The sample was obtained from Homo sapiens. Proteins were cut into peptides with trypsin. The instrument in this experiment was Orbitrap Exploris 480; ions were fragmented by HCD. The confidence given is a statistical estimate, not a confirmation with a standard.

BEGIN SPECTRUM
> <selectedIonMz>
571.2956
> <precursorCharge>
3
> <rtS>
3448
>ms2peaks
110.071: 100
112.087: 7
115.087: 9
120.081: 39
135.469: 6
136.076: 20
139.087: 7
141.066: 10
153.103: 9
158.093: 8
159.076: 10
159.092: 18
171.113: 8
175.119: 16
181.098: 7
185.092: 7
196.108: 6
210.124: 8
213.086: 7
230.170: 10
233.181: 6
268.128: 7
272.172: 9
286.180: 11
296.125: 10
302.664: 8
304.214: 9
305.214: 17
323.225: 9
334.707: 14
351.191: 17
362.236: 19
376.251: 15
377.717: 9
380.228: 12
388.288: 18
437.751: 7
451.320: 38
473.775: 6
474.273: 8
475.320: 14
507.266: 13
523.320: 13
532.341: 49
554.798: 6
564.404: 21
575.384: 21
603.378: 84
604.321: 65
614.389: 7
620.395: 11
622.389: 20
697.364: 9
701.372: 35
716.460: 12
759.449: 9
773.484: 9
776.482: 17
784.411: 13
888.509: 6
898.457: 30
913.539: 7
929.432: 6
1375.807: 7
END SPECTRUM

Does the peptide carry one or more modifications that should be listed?
Yes; a TMTpro tag on the N-terminus and phosphorylation on T8.

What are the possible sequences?
[TMTpro]-GIGAIGGT[Phospho]PPAFNR, 90%

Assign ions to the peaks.
y1 +R = 175.119 | y4 +AFN = 507.266 | y5 +P = 604.321 | y5^2 = 302.664 | y6 +P = 701.372 | y6^2 = 351.191 | b1 +[TMTpro]-G = 362.236 | b2 +I = 475.320 | b3 +G = 532.341 | b4 +A = 603.378 | b5 +I = 716.460 | b6 +G = 773.484 | y1-NH3 = 158.093 | y7-H3PO4 = 784.411 | y9-H3PO4 = 898.457 | b8-H3PO4 = 913.539 | a4 = 575.384 | int(IG) = 171.113 | imm(R-NH3) = 112.087 | imm(F) = 120.081 | whole tag = 305.214